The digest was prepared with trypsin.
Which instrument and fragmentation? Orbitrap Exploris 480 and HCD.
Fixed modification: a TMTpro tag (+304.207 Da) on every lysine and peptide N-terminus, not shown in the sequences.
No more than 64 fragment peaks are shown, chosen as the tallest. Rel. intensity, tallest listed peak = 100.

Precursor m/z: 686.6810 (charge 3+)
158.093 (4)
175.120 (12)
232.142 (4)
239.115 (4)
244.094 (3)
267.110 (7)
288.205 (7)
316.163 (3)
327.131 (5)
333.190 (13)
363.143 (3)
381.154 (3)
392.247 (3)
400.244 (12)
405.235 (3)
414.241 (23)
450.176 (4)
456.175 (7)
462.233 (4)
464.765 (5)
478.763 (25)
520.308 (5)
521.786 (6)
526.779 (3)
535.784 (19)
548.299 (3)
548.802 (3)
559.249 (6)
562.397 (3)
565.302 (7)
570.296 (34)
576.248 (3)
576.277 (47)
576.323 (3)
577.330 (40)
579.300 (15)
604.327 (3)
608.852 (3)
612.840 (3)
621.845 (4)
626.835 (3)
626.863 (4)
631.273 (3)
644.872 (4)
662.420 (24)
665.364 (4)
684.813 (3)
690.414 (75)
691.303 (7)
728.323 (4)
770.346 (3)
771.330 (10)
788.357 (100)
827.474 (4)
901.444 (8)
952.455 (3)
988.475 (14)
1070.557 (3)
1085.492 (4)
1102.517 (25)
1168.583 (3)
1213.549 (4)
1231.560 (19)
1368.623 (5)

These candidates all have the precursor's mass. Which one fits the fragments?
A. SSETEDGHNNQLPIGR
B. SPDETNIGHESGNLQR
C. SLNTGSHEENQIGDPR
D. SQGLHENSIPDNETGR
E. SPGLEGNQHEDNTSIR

Option: D; peptide: SQGLHENSIPDNETGR. Ion matches (b and y): 4 for A, 3 for B, 2 for C, 23 for D and 4 for E.

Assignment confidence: 0.99
Annotation:
y1-NH3: 158.09
y1: 175.12
y2: 232.14
internal HE-CO: 239.12
internal EN: 244.09
internal HE: 267.11
y3-NH3: 316.16
internal PDN: 327.13
y3: 333.19
internal HEN-H2O: 363.14
internal HEN: 381.15
b1: 392.25
b5-H2O++: 405.24
b5++: 414.24
internal PDNE: 456.18
y4: 462.23
b6++: 478.76
b2: 520.31
b7-H2O++: 526.78
b7++: 535.78
y5-NH3: 559.25
b8-H2O++: 570.30
y5: 576.28
b3: 577.33
b8++: 579.30
b9-H2O++: 626.84
a4: 662.42
y12++: 684.81
b4: 690.41
y6: 691.30
y7-H2O: 770.35
y7-NH3: 771.33
y7: 788.36
b5: 827.47
y8: 901.44
y9: 988.48
b7: 1070.56
y10-NH3: 1085.49
y10: 1102.52
y11-H2O: 1213.55
y11: 1231.56
y12: 1368.62